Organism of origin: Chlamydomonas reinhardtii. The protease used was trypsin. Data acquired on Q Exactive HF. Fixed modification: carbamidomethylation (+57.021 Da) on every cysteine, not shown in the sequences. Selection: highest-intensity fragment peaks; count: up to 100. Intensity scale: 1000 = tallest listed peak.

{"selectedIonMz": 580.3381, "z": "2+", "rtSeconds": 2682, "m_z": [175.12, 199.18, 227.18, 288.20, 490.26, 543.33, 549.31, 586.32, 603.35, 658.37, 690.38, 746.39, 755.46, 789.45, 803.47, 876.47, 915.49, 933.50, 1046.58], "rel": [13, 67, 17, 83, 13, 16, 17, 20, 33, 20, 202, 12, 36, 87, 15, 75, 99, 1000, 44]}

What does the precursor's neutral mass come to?
1158.662 Da, where the mass equals 2 times (m/z − 1.00728).

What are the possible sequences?
LIGSVSISDLR (99%)

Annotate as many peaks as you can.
[(175.12, "y1"), (199.18, "a2"), (227.18, "b2"), (288.20, "y2"), (490.26, "y4"), (586.32, "y5-NH3"), (603.35, "y5"), (690.38, "y6"), (789.45, "y7"), (876.47, "y8"), (915.49, "y9-H2O"), (933.50, "y9"), (1046.58, "y10")]

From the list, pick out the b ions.
b2.